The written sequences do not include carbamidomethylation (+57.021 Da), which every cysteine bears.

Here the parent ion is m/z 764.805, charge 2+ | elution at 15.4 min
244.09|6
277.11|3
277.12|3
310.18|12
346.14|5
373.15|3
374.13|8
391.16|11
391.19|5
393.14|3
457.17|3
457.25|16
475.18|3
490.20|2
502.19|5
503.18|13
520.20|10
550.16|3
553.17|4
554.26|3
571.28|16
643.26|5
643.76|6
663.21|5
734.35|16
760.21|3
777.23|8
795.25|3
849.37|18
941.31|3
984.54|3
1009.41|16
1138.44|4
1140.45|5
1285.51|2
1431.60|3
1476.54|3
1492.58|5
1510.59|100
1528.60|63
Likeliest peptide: QDFECDYNFYK
Chance of being right: 0.99
Backbone bonds with an ion: 8 of 10 | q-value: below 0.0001 | Order not fixed by the main ion series: Q1-D2, Y10-K11
Peak labels:
244.09 → b2
277.12 → internal-FE
310.18 → y2
373.15 → b3-H2O
374.13 → b3-NH3
391.16 → b3
393.14 → internal-DYN
457.25 → y3
502.19 → b4-H2O
503.18 → b4-NH3
520.20 → b4
553.17 → internal-CDYN
554.26 → y4-NH3
571.28 → y4
643.26 → y9^2
643.76 → y9^2 isotope
663.21 → b5-NH3
734.35 → y5
795.25 → b6
849.37 → y6
941.31 → b7-NH3
1009.41 → y7
1138.44 → y8
1285.51 → y9
1528.60 → precursor

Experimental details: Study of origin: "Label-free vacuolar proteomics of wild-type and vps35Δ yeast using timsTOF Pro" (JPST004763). The sample was sourced from Saccharomyces cerevisiae. Sample details: strain: BY4741; material: isolated vacuoles; genotype: vps35 deletion; time: stationary phase. The digest was prepared with trypsin. Spectra were acquired on timsTOF Pro.